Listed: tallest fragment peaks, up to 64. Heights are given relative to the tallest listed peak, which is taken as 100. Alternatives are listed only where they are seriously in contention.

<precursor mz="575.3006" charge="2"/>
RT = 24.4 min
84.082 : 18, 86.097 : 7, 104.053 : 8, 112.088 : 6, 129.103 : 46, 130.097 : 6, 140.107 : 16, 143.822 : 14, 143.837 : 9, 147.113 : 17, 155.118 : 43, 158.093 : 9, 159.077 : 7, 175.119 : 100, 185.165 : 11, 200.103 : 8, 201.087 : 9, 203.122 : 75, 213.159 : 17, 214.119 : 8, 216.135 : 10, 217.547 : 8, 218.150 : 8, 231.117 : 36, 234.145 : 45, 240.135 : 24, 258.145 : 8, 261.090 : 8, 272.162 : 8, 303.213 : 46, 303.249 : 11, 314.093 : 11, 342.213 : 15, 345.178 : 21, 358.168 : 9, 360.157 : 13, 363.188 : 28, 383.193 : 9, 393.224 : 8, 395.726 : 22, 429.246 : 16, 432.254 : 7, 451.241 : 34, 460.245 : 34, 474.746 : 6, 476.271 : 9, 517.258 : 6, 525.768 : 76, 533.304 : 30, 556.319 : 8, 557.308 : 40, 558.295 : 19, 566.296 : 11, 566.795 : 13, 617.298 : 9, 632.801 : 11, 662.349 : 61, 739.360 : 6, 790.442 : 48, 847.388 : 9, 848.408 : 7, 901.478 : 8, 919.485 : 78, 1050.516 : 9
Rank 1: VMEKETEKR (99%)
PTMs: none; Bond coverage: 8 of 8; Source protein: Erlin-1 (ERLIN1, O75477); Location: 235-243; Taxon: Homo sapiens
Peak labels: 84.08 [imm. K-17] | 104.05 [imm. M] | 112.09 [imm. R-17] | 158.09 [y1-17] | 175.12 [y1] | 203.12 [a2] | 231.12 [b2] | 240.14 [int. EK-18] | 258.15 [int. EK] | 261.09 [int. ME] | 303.21 [y2] | 360.16 [b3] | 395.73 [y6^2] | 432.25 [y3] | 451.24 [y7-18^2] | 460.25 [y7^2] | 517.26 [y8-17^2] | 525.77 [y8^2] | 533.30 [y4] | 566.30 [precursor-18^2] | 566.80 [precursor-17^2] | 617.30 [b5] | 662.35 [y5] | 790.44 [y6] | 847.39 [b7] | 901.48 [y7-18] | 919.49 [y7] | 1050.52 [y8]

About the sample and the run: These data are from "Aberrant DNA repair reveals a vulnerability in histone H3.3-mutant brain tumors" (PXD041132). Taxonomy: Homo sapiens. Sample conditions: strain: U2OS; material: cells (histone gel bands from total extract). Cleavage enzyme: trypsin. The spectra come from Q Exactive HF, and fragmentation was by HCD.